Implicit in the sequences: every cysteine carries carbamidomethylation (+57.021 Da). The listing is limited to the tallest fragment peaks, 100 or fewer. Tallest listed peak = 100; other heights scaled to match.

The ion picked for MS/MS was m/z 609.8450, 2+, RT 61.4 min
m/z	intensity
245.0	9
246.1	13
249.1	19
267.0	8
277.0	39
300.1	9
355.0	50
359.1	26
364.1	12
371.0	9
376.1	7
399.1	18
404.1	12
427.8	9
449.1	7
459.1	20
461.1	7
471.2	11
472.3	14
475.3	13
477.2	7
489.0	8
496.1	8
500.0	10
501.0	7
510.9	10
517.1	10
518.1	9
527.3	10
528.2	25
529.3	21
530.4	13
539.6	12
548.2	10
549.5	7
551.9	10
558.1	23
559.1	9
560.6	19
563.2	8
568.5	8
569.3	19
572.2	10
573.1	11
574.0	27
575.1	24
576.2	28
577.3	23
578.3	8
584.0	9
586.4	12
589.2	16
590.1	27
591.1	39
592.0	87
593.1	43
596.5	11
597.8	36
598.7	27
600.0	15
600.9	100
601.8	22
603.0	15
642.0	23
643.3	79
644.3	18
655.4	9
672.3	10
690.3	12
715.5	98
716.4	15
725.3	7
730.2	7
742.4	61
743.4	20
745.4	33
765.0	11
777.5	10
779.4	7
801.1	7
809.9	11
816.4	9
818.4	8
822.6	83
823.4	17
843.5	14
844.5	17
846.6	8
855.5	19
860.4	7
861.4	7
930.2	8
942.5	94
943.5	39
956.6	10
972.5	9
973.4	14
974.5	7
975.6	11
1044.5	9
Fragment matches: 246.1 [y2+], 249.1 [a2+], 277.0 [b2+], 359.1 [y3+], 364.1 [b3+], 449.1 [a4+], 459.1 [b4-H2O+], 472.3 [y4+], 477.2 [b4+], 529.3 [y5+], 576.2 [b5+], 600.9 [parent-H2O++], 643.3 [y6+], 644.3 [y6+ 13C], 672.3 [b6-H2O+], 690.3 [b6+], 725.3 [y7-NH3+], 730.2 [b7-NH3+], 742.4 [y7+], 743.4 [y7+ 13C], 855.5 [y8+], 860.4 [b8+], 942.5 [y9+], 943.5 [y9+ 13C], 973.4 [b9+], 974.5 [b9+ 13C], 1044.5 [b10+]
Top hit: FESLVNGLIAR
Probability: 99%
Molecular formula: C55H91N15O16
Monoisotopic mass: 1217.6768 Da
Precursor error: -1.1 ppm
Backbone bonds with an ion: 9 of 10
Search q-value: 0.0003
Order taken from the database: F1-E2

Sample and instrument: The sample was digested using trypsin. Fragmentation was carried out by CID. Fragment masses are of low resolution, good to about 0.5 m/z.